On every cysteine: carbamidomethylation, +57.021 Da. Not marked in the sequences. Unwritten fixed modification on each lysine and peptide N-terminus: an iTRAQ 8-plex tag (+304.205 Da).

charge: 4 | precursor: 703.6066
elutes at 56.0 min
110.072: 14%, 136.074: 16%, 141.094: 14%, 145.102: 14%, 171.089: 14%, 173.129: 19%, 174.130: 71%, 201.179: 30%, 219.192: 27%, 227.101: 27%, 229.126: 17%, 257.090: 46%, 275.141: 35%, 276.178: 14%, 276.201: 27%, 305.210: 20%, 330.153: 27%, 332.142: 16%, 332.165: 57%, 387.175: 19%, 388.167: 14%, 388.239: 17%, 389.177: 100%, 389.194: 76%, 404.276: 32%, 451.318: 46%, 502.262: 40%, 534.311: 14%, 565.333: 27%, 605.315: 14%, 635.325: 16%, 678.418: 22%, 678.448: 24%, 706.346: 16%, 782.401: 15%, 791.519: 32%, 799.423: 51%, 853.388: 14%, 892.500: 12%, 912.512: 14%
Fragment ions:
605.315	y5
799.423	y7
912.512	y8
404.276	b1
853.388	b5
782.401	y7-NH3
305.210	tag ion
Proposed peptide: VSCSDNEFTQALTAAIPPESLTR [60%]
Neutral mass: 2810.397 Da

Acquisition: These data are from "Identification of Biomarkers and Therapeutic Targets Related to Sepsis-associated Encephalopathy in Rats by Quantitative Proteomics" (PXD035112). Sample origin: Rattus norvegicus. Proteins were proteolysed with trypsin. Analysis was carried out on TripleTOF 5600.